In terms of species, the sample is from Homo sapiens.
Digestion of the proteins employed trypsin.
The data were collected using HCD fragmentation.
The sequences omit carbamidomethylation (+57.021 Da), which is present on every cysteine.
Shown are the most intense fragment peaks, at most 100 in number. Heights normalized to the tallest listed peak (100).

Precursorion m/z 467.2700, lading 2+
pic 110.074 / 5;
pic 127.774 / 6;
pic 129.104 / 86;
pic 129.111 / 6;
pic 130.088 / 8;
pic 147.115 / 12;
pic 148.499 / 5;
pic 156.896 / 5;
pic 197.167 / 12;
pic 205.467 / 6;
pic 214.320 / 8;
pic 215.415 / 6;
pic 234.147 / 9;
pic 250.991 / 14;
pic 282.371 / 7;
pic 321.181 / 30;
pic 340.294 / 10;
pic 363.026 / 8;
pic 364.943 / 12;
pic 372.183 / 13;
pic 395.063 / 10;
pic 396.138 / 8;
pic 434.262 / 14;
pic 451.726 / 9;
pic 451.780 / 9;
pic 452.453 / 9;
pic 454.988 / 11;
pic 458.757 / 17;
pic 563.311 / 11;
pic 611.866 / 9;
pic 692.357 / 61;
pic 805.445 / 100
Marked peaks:
147.115	y1 +K
234.147	y2 +S
321.181	y3 +S
434.262	y4 +L
563.311	y5 +E
692.357	y6 +Q[+0.9840]
805.445	y7 +L
129.104	y1-H2O
130.088	y1-NH3
458.757	precursor-NH3++
372.183	internal LQ[+0.9840]E
Potential peptides:
1. KLQ[+0.9840]ELSSK: 99%
Chemical formula: C40H72N10O15; Intensity explained: 68%; From protein: Fatty acid synthase (FASN, P49327); Residues: 2186-2193; Organism: Homo sapiens; Measured neutral mass: 932.525 Da; Residues whose order the peaks leave open: none